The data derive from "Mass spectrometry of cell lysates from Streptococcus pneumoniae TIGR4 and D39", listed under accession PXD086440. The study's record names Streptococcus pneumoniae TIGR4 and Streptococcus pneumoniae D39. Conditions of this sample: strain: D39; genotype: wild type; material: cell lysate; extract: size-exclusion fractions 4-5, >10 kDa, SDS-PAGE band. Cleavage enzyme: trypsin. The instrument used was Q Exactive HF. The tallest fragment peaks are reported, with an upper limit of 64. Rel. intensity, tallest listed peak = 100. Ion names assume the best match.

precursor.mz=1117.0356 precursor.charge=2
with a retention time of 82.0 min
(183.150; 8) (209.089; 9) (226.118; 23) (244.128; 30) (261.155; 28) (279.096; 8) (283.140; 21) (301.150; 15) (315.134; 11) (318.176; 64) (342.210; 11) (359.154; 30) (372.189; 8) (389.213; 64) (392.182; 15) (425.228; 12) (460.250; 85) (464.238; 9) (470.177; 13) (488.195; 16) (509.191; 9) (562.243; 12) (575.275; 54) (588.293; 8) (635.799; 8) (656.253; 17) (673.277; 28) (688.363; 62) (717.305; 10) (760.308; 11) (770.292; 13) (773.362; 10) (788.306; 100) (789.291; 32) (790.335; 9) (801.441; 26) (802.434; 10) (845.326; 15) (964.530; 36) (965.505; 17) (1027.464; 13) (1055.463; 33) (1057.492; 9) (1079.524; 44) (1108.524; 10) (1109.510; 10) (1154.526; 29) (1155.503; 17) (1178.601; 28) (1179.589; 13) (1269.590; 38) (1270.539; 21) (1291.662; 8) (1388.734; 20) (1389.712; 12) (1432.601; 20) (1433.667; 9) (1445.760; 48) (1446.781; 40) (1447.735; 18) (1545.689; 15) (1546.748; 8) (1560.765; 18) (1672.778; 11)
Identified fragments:
y2	261.155
y3	318.176
y4	389.213
y5	460.250
y6	575.275
y7	688.363
y8	801.441
y10	1079.524
y11	1178.601
y13	1388.734
y14	1445.760
y15	1560.765
b2	244.128
b3	359.154
b4	488.195
b6	673.277
b7	788.306
b8	845.326
b10	1055.463
b11	1154.526
b13	1432.601
b14	1545.689
b14²⁺	773.362
y3-NH3	301.150
y4-NH3	372.189
b2-H2O	226.118
b6-NH3	656.253
b7-H2O	770.292
a7	760.308
a10	1027.464
precursor-NH3²⁺	1108.524
int DY	279.096
int DYI	392.182
Shortlist:
#1 KDDEGQDGPIVDYILDAAGNK (prob. 99%)
Modifications: none | Elemental formula: C95H149N25O37 | Calculated monoisotopic mass: 2232.0546 Da | Precursor mass error: +0.9 ppm | Intensity explained: 69% | Bond coverage: 15 of 20 | Source protein: 6-phosphogluconate dehydrogenase, decarboxylating (gnd, A0A0H2ZLA5) | Residues: 243-263 | Taxon: Streptococcus pneumoniae | Measured neutral mass: 2232.057 Da | Order not shown by the fragments: K1-D2, G5-Q6, P9-I10, D12-Y13, N20-K21